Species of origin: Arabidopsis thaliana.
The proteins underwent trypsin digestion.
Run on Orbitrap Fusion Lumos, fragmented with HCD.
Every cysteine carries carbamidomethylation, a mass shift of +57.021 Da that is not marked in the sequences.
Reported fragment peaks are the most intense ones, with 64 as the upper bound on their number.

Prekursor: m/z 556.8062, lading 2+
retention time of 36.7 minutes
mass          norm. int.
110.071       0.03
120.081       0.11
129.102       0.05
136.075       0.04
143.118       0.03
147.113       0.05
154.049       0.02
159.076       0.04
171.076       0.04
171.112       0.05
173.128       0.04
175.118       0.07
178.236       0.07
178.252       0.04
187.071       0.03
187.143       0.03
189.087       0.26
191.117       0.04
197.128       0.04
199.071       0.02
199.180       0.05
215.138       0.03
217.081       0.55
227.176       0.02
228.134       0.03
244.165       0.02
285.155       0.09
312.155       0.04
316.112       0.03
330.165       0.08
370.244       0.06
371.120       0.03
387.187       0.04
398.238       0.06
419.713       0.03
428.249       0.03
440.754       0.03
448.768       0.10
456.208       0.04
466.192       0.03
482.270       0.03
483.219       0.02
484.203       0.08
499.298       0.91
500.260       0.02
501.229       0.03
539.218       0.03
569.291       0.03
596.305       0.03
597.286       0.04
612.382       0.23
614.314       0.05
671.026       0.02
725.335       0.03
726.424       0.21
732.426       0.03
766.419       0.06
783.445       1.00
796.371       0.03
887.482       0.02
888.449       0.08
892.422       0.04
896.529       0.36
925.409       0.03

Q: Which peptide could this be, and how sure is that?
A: SEIGNLPNLR, confident, 99%

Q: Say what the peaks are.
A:
143.118	int(IG-CO)
171.112	int(IG)
175.118	y1
189.087	a2
199.071	b2-H2O
217.081	b2
228.134	int(NL)
285.155	int(IGN)
312.155	b3-H2O
330.165	b3
387.187	b4
398.238	int(IGNL)
448.768	y8(2+)
482.270	y4-NH3
483.219	b5-H2O
484.203	b5-NH3
499.298	y4
501.229	b5
596.305	b6-H2O
597.286	b6-NH3
612.382	y5
614.314	b6
726.424	y6
766.419	y7-NH3
783.445	y7
896.529	y8